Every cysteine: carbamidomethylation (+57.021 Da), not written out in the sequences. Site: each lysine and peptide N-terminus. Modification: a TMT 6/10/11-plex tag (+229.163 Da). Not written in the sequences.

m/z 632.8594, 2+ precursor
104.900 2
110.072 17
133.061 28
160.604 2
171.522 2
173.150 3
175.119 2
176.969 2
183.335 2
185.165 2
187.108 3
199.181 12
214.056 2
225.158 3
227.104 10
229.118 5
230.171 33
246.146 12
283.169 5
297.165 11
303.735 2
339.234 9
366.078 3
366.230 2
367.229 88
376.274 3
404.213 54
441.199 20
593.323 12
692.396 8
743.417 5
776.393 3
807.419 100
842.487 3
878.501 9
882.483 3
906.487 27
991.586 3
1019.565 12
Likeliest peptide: HPEVDVLIN, 0.99
PTMs: only the fixed ones; Calculated monoisotopic mass: 1263.7026 Da; Bond coverage: 7 of 8; Protein: ATP-citrate synthase (ACLY, P53396); Location: 563-571; Organism: Homo sapiens; Neutral mass: 1263.704 Da; Order taken from the database: P2-E3
Interpreted peaks:
104.900 2 ?
110.072 17 imm H
133.061 28 y1
160.604 2 ?
171.522 2 ?
173.150 3 ?
175.119 2 ?
176.969 2 ?
183.335 2 ?
185.165 2 ?
187.108 3 ?
199.181 12 ?
214.056 2 ?
225.158 3 ?
227.104 10 int PE
229.118 5 y2-NH3
230.171 33 tag ion
246.146 12 y2
283.169 5 ?
297.165 11 ?
303.735 2 ?
339.234 9 a1
366.078 3 ?
366.230 2 ?
367.229 88 b1
376.274 3 ?
404.213 54 b5++
441.199 20 int PEVD
593.323 12 b3
692.396 8 b4
743.417 5 ?
776.393 3 ?
807.419 100 b5
842.487 3 ?
878.501 9 ?
882.483 3 ?
906.487 27 b6
991.586 3 ?
1019.565 12 b7

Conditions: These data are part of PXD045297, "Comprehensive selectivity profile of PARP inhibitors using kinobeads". Species of origin: Homo sapiens. Experimental condition: material: lysate mix of HEK293, K-562, HepG2 cells and placenta; method: kinobeads pull-down, TMT labelled. Proteins were subjected to digestion with trypsin.